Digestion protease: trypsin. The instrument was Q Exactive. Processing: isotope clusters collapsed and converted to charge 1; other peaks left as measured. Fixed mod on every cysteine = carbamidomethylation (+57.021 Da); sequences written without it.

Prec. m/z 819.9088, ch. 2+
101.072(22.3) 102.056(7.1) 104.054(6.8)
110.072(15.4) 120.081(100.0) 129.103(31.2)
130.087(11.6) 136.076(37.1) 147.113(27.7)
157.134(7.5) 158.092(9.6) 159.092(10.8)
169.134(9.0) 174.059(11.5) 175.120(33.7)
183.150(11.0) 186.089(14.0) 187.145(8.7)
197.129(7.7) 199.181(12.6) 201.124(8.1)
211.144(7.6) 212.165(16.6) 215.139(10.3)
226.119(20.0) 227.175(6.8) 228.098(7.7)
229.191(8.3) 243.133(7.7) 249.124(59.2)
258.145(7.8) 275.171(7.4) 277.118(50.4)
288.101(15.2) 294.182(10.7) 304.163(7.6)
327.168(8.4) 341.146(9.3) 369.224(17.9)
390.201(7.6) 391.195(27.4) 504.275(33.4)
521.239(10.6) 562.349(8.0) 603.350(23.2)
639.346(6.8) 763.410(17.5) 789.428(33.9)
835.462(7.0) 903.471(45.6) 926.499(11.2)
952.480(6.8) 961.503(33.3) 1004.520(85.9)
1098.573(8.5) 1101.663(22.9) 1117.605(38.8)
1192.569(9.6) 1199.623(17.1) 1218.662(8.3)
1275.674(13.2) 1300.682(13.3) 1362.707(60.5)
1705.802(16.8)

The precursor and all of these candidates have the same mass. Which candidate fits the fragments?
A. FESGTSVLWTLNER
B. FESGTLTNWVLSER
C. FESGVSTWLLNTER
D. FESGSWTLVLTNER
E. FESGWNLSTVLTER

(B)
The b and y ion matches total 7 for A, 13 for B, 6 for C, 6 for D and 6 for E.

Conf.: 99%
Assignments: 120.08 (Imm-F), 1004.52 (y8), 1362.71 (y12), 249.12 (a2), 277.12 (b2), 903.47 (y7), 1117.61 (y9), 789.43 (y6), 175.12 (y1), 504.28 (y4), 391.20 (y3), 603.35 (y5), 1275.67 (y11), 159.09 (Imm-W), 215.14 (int. TL), 158.09 (y1-NH3), 187.15 (int. TL-CO), 1218.66 (y10), 201.12 (int. LS), 197.13 (int. TL-H2O), 304.16 (y2), 102.06 (Imm-E)